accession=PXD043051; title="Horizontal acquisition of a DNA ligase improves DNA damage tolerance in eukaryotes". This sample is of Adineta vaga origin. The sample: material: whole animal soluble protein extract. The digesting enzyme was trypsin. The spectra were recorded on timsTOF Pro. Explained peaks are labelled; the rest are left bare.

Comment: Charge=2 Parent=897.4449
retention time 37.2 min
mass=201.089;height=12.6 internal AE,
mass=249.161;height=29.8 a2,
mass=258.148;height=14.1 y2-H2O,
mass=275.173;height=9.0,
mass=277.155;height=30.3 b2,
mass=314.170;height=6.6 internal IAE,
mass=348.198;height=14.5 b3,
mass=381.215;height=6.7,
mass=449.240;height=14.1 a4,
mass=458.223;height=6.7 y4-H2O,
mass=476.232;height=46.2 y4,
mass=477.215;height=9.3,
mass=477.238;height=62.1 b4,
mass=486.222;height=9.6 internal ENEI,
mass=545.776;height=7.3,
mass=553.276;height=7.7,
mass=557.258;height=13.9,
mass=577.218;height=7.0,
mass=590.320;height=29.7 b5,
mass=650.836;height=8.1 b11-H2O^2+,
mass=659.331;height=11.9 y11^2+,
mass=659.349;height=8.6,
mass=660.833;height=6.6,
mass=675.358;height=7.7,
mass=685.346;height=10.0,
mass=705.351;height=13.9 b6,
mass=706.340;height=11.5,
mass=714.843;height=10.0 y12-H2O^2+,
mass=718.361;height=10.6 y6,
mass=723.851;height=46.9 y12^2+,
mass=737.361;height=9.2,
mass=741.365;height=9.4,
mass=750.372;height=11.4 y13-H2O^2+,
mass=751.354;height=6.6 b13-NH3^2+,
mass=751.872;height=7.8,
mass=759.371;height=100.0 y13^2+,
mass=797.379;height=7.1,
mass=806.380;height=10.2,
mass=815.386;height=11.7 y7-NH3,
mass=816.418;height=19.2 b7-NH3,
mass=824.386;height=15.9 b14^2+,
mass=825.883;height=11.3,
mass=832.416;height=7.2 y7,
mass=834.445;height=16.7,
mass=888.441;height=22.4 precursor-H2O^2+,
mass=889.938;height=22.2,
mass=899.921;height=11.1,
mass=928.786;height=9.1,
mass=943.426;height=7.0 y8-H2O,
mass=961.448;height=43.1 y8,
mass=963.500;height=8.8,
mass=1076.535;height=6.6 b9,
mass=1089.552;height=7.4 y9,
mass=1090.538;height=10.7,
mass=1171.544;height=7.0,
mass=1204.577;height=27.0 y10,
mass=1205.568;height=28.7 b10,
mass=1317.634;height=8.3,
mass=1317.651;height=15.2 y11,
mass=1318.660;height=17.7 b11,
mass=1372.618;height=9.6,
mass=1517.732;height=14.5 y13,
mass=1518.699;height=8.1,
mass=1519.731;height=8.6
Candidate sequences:
- YIAEIDKENEIEAEK (moderate)